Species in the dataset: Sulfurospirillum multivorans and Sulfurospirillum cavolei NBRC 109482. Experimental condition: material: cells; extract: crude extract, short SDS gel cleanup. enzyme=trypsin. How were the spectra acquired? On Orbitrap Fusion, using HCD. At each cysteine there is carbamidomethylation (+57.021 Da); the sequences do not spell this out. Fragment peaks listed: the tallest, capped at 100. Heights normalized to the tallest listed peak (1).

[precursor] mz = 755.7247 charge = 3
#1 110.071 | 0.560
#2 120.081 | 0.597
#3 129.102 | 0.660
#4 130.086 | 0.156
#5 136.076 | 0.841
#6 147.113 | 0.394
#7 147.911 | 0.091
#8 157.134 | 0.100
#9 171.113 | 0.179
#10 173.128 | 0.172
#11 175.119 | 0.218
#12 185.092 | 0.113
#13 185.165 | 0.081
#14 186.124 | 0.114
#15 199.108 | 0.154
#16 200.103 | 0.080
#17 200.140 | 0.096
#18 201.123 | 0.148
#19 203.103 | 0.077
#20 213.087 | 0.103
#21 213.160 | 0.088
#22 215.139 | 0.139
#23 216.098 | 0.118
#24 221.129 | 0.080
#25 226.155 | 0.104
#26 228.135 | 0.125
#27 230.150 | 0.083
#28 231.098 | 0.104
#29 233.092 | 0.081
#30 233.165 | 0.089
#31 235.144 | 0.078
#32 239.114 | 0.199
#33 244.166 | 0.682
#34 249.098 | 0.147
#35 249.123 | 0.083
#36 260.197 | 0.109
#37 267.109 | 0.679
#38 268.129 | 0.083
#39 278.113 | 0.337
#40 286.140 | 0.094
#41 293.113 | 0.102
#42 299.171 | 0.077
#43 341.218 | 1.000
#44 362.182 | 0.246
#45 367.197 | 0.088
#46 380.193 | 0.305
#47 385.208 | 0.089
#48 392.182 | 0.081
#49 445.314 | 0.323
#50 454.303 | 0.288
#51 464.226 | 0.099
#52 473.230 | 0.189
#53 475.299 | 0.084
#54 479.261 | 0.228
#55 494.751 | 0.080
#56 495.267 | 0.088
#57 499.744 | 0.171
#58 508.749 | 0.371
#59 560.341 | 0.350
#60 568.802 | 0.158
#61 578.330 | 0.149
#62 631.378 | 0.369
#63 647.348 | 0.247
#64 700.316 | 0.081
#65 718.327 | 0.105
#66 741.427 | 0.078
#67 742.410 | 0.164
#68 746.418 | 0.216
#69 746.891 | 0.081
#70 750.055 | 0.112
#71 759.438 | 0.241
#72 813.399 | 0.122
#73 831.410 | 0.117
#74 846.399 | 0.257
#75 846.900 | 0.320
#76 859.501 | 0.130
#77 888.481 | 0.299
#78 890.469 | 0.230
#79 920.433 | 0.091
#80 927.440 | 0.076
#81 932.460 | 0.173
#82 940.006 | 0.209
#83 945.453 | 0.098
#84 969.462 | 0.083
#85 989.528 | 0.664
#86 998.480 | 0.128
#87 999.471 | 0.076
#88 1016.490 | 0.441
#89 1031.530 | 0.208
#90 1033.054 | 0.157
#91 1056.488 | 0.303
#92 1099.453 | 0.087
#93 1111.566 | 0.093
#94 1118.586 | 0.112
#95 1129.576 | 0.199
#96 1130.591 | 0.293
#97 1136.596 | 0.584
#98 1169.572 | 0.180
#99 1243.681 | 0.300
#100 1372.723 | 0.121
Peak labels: 147.113: y1+ | 260.197: y2+ | 445.314: y4+ | 560.341: y5+ | 631.378: y6+ | 759.438: y7+ | 888.481: y8+ | 989.528: y9+ | 495.267: y9++ | 1136.596: y10+ | 568.802: y10++ | 231.098: b2+ | 718.327: b6+ | 831.410: b7+ | 945.453: b8+ | 473.230: b8++ | 1016.490: b9+ | 508.749: b9++ | 1129.576: b10+ | 129.102: y1-H2O+ | 130.086: y1-NH3+ | 742.410: y7-NH3+ | 1118.586: y10-H2O+ | 213.087: b2-H2O+ | 286.140: b5-H2O++ | 700.316: b6-H2O+ | 813.399: b7-H2O+ | 927.440: b8-H2O+ | 464.226: b8-H2O++ | 998.480: b9-H2O+ | 999.471: b9-NH3+ | 499.744: b9-H2O++ | 1111.566: b10-H2O+ | 203.103: a2+ | 750.055: precursor-NH3+++ | 299.171: int. INA | 120.081: Imm-F
Best hit: ETTKEEINALFTEQAN[Deamidated]GKLK (0.99)
PTMs: deamidation on N16
Elemental formula: C98H161N25O36
Matched intensity: 39%
Bond coverage: 14 of 19
Protein: Glyceraldehyde-3-phosphate dehydrogenase (gapA, A0AA86AL51)
Precursor neutral mass: 2264.152 Da
Order not fixed by the main ion series: E1-T2, T3-E6, G17-K18